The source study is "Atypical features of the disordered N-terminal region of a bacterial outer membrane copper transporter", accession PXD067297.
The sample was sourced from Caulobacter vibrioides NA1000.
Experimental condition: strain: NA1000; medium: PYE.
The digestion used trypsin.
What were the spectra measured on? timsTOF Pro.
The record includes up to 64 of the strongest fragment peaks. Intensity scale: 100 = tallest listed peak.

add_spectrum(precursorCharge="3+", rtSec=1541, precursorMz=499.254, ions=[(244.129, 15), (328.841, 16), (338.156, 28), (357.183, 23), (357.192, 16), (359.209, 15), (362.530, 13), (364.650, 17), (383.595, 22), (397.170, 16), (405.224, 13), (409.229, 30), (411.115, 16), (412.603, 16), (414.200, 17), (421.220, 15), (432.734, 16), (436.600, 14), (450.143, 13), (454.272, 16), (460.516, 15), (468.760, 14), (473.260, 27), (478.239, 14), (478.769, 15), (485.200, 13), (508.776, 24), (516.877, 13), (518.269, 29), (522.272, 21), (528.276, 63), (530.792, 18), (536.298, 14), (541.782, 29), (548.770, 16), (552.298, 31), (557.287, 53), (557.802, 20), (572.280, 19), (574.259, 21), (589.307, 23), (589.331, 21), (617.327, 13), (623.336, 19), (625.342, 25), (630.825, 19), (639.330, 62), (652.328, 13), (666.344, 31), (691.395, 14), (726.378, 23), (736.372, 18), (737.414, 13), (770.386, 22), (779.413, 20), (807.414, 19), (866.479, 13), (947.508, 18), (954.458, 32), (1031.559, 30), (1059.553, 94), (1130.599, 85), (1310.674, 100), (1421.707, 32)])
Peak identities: y5 at 574.26, y7 at 770.39, y9 at 954.46, y10++ at 541.78, y12 at 1310.67, b4 at 414.20, b7 at 726.38, b10 at 1059.55, b11 at 1130.60, b12++ at 639.33, y11-H2O++ at 589.33, y13-NH3 at 1421.71, b4-NH3 at 397.17, b11-NH3++ at 557.29, b12-NH3++ at 630.83, b13-NH3++ at 666.34, a10 at 1031.56, int PVHA at 405.22, int SPVH at 421.22, int PSPVH at 518.27, int PSPVHA at 589.31
Sequence: GQDLKPSPVHAFAE
Probability correct: 98%
Molecular formula: C67H102N18O21
Monoisotopic mass: 1494.7467 Da
Explained intensity: 49%
Cleavages seen: 8 of 13
From protein: Methionyl-tRNA formyltransferase (fmt, B8GYF1)
Species: Caulobacter vibrioides
Specificity: one end was not made by the enzyme
Residues whose order the peaks leave open: G1-Q2, D3-L4, P6-S7, P8-V9, A13-E14